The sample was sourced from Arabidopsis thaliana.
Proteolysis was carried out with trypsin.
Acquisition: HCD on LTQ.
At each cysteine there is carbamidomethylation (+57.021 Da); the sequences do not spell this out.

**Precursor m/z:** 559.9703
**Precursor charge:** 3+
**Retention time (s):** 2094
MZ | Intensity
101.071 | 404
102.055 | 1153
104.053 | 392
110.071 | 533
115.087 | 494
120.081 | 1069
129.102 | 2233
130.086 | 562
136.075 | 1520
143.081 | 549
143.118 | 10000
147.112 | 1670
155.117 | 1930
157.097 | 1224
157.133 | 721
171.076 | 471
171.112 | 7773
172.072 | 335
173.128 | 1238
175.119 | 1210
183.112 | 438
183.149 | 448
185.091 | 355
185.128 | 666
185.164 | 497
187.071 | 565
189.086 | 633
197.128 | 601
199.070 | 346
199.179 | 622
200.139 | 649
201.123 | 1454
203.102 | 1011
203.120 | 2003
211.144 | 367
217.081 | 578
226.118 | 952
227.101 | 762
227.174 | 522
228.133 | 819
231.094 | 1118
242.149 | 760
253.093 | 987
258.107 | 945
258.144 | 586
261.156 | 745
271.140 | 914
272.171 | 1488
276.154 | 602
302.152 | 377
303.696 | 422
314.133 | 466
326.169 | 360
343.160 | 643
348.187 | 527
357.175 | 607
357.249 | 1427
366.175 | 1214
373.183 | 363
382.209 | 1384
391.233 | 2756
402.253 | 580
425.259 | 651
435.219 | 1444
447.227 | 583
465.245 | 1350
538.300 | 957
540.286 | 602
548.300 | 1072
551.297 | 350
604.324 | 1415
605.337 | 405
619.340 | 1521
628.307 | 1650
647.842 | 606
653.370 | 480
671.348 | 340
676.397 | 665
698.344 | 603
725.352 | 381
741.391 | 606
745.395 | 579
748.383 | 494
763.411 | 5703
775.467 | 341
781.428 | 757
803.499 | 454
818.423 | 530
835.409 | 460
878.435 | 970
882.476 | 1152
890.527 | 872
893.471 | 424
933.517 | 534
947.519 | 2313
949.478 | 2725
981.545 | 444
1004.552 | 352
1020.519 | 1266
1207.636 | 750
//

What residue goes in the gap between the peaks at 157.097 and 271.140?
Gap of 114.043 observed, consistent with residue mass 114.043 for asparagine (N).

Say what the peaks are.
mz,ion
101.071,imm(Q)
102.055,imm(E)
110.071,imm(H)
129.102,a2
157.097,b2
175.119,y1
271.140,b3
382.209,y6-H2O^2
425.259,y3
540.286,y4
604.324,y10^2
647.842,y11^2
653.370,y5
763.411,y6-H2O
781.428,y6
882.476,y7
981.545,y8
1207.636,y10

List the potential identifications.
VGNLSPEVTQLDLHR (99%)

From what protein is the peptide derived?
Oligouridylate-binding protein 1A (UBP1A, Q9SYG4), residues 273 to 287 (other genes whose proteins hold it: 2).

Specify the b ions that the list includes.
b2 and b3.

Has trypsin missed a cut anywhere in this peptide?
Missed sites: 0.

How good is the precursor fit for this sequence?
The theoretical m/z is 559.9688, which gives an error of +2.7 ppm.